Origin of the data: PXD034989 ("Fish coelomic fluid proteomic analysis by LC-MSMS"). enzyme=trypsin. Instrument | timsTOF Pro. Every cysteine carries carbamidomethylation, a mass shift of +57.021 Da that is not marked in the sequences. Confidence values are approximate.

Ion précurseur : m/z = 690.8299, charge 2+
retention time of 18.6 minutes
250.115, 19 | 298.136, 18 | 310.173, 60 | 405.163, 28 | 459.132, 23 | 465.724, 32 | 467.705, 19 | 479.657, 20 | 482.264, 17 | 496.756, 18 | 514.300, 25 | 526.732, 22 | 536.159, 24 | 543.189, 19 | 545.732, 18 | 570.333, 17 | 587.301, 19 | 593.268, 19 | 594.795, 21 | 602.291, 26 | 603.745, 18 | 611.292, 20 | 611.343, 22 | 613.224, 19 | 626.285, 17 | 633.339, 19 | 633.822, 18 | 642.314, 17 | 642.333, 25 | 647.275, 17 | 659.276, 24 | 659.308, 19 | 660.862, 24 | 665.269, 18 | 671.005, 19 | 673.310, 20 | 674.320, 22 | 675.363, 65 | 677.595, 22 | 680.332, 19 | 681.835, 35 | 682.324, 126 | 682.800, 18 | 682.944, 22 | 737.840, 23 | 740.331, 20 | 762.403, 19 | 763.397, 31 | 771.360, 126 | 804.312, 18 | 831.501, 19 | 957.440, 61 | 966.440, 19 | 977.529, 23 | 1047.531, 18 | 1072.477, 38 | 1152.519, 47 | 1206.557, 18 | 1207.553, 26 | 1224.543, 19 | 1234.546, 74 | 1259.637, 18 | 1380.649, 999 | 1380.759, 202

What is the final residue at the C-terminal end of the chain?
K, that is, lysine.

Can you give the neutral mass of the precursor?
Neutral mass = 2 × (m/z − 1.00728) = 1379.645 Da.

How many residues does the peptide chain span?
Residue count: 11.

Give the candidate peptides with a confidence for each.
#1 RPATTDEWNYK: firm

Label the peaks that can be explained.
310.173 -> y2 | 1224.543 -> y10 | 642.314 -> b6 | 771.360 -> b7 | 957.440 -> b8 | 1234.546 -> b10 | 593.268 -> y4-NH3 | 1206.557 -> y10-H2O | 681.835 -> precursor-H2O++ | 682.324 -> precursor-NH3++ | 1380.649 -> precursor | 1207.553 -> y10-H2O isotope

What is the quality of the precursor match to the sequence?
By calculation the m/z is 690.8308, which means an error of -1.3 ppm.

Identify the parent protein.
Si:ch211-76l23.4 (A0A8K9UQL0, Oncorhynchus mykiss), residues 29 to 39; the same sequence is also encoded elsewhere (other genes: 2).

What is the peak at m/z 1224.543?
m/z 1224.543 is assigned as y10, that is, the last 10 residues (PATTDEWNYK), charge 1+.